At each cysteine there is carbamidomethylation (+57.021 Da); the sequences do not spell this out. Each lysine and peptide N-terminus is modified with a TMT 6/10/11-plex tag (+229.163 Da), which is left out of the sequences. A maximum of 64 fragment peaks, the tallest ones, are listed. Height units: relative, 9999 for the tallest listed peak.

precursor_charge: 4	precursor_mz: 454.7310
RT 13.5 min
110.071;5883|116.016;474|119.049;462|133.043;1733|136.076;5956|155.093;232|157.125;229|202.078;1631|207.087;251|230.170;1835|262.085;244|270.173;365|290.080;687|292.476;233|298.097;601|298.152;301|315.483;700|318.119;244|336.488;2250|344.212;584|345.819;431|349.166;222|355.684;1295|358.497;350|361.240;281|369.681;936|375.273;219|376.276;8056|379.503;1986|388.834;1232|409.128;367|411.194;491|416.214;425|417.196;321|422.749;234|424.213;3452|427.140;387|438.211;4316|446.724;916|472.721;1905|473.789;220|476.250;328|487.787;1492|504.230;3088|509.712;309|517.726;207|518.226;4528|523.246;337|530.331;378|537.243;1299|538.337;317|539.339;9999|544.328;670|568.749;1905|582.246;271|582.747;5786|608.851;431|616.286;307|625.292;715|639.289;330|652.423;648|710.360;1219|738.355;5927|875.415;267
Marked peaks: y1 +K = 376.28, y2 +Y = 539.34, y2(2+) = 270.17, y3 +I = 652.42, b1 +N = 344.21, b4 +CPH = 738.36, b4(2+) = 369.68, b5 +H = 875.42, b5(2+) = 438.21, b5(3+) = 292.48, b6(2+) +C = 518.23, b6(3+) = 345.82, b7(2+) +E = 582.75, b7(3+) = 388.83, b8(2+) +I = 639.29, b6-NH3(2+) = 509.71, a2 = 476.25, a4 = 710.36, int. CE-CO = 262.09, int. CE = 290.08, int. HC = 298.10, int. HCE-H2O = 409.13, int. HCE = 427.14, imm H = 110.07, imm C(cam) = 133.04, imm Y = 136.08, whole tag = 230.17
Best candidate: NCPHHCEIYK [99%]
Molecular formula: C73[13C]8H124N20[15N]2O21S2
Theoretical neutral mass: 1814.8962 Da
Intensity explained: 67%
Cleavages seen: 7 of 9
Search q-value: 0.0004
Order not shown by the fragments: C2-H4

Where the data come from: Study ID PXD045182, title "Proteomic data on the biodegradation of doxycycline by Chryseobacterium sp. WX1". This one is from Chryseobacterium sp. P567. Conditions of this sample: strain: WX1; material: cells; time: 24 h; medium: doxycycline degradation medium. Cleaved with trypsin. Acquisition details: instrument Orbitrap Exploris 480, fragmentation HCD.